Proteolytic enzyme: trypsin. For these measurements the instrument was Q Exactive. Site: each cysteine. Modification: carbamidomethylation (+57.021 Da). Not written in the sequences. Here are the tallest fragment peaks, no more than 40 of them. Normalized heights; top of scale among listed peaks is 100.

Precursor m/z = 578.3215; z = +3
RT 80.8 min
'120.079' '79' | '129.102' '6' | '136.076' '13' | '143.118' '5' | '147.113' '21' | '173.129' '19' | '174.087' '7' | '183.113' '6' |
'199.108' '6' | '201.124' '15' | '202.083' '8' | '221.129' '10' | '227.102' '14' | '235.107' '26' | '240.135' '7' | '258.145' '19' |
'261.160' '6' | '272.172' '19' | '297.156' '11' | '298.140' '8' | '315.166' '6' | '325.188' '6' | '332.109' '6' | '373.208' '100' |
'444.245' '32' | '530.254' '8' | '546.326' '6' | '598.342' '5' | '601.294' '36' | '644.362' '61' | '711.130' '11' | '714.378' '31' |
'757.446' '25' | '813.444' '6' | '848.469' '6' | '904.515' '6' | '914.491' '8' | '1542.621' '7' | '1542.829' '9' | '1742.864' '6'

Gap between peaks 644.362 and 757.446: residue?
Gap: 113.084 | Match: leucine or isoleucine (L/I) | Residue mass: 113.084

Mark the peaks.
120.08: F immonium, 129.10: y(1)-H2O, 147.11: y(1), 173.13: internal-SI-CO, 174.09: a(2), 183.11: internal-SI-H2O, 199.11: internal-PE-CO, 201.12: internal-SI, 202.08: b(2), 227.10: internal-PE, 258.15: y(2)-H2O, 261.16: internal-FL, 297.16: b(3)-H2O, 298.14: b(3)-NH3, 315.17: b(3), 373.21: y(3), 444.25: y(4), 644.36: y(6), 757.45: y(7), 904.52: y(8)

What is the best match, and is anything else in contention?
NSIAGTLATFLSIAPEK
Probability correct: 99%
Probable second peptide in the scan: DFSDELITVIAEEPR [z=3] - 272.17: y(2), 530.25: y(4), 601.29: y(5), 714.38: y(6), 813.44: y(7), 914.49: y(8)